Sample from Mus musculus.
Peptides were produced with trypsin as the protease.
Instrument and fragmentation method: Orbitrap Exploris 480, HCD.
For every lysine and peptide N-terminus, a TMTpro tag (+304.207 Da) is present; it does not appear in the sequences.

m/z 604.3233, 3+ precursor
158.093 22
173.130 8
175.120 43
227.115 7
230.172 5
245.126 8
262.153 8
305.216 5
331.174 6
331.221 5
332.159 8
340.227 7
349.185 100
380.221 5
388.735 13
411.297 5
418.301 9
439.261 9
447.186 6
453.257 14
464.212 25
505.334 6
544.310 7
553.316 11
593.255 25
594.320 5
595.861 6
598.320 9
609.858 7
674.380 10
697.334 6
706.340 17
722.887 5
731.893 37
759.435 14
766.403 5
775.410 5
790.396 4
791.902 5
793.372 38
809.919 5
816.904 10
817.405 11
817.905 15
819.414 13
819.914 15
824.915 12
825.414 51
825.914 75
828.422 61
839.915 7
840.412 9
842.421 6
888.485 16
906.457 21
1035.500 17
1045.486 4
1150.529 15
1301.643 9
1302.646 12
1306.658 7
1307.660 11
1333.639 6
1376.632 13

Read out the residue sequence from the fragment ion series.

Charge 3+ and m/z 604.3233 put the neutral mass of the precursor at 1809.948 Da.

Starting from water plus a proton (19.018), the y series reads from the C-terminus:
y1 175.120: +156.102 = R
y2 262.153: +87.033 = S
y3 349.185: +87.032 = S
y4 464.212: +115.027 = D
y5 593.255: +129.043 = E
y6 706.340: +113.085 = L/I
y7 793.372: +87.032 = S
y8 906.457: +113.085 = L/I
y9 1035.500: +129.043 = E
y10 1150.529: +115.029 = D
Remainder from the last y ion to MH+: 660.43 = a gap, left open

The b series goes from the N-terminus, and its starting value is a proton (1.007):
b1 418.301: +417.294 = L/I with the terminal +304.21
b2 505.334: +87.033 = S

From b 505.334, y 1150.529 and the neutral mass: 156.10 = R

The assignment is ISRDELSLEDSSR, and calculation gives its mass as 1809.939 Da. Note that the steps do not separate L from I.

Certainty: 0.99
Peak annotations:
158.093  y1-NH3
175.120  y1
245.126  y2-NH3
262.153  y2
305.216  tag ion
331.174  y3-H2O
331.221  b3^2
332.159  y3-NH3
349.185  y3
380.221  b4-NH3^2
388.735  b4^2
418.301  b1
447.186  y4-NH3
453.257  b5^2
464.212  y4
505.334  b2
544.310  b7-H2O^2
553.316  b7^2
593.255  y5
598.320  precursor-H2O^3
609.858  b8^2
674.380  b9^2
697.334  y12^2
706.340  y6
722.887  b10-H2O^2
731.893  b10^2
759.435  b4-NH3
766.403  b11-H2O^2
775.410  b11^2
793.372  y7
809.919  b12-H2O^2
888.485  b5-NH3
906.457  y8
1035.500  y9
1150.529  y10
1376.632  y12-NH3